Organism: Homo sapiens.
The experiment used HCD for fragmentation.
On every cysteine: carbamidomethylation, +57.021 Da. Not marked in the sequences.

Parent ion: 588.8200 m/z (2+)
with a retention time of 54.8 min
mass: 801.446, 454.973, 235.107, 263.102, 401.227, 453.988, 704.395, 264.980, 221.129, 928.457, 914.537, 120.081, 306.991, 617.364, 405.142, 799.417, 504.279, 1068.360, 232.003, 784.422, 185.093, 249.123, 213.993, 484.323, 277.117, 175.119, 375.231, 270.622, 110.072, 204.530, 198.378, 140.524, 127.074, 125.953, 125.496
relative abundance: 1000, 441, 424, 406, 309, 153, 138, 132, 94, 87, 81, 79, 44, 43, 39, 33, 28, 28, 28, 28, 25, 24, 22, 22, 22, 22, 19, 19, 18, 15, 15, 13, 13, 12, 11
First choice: DFLPSLELSR
How sure: high
PTMs: none; Calculated mass: 1175.6186 Da; Precursor mass error: +5.8 ppm; Cleavages seen: 7 of 9; Stretches of unproven order: D1-F2, L8-S9
Matched peaks: 801.446 = y7, 235.107 = a2, 263.102 = b2, 401.227 = y7++, 704.395 = y6, 914.537 = y8, 120.081 = Imm-F, 617.364 = y5, 504.279 = y4, 784.422 = y7-NH3, 185.093 = int(PS), 175.119 = y1, 375.231 = y3